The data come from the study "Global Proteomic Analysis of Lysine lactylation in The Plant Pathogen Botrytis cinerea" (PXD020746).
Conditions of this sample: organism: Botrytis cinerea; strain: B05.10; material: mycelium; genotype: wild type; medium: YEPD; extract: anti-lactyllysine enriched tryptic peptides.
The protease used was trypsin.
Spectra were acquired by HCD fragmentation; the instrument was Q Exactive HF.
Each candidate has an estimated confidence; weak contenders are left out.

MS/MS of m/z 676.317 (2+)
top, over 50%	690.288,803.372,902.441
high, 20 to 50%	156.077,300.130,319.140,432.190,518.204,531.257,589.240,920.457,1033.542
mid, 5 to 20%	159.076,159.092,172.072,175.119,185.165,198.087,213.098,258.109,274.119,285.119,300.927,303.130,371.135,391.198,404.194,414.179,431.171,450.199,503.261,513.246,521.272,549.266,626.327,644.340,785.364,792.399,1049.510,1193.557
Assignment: GTGSFVITASMSGH
Estimated confidence: almost certain, 99%
Other possibilities: none in contention
PTMs: none; Calculated monoisotopic mass: 1350.6238 Da; Matched intensity: 71%; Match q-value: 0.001; Measured neutral mass: 1350.619 Da; Stretches of unproven order: G1-T2, G3-S4
Labelled peaks: y1 156.077 | y2 213.098 | y3 300.130 | y4 431.171 | y5 518.204 | y6 589.240 | y7 690.288 | y8 803.372 | y9 902.441 | y10 1049.510 | y12 1193.557 | b2 159.076 | b4 303.130 | b5 450.199 | b6 549.266 | y8-H2O 785.364 | b3-H2O 198.087 | b4-H2O 285.119 | b5-H2O 432.190 | b6-H2O 531.257 | b7-H2O 644.340 | a6 521.272 | internal-GSFV 391.198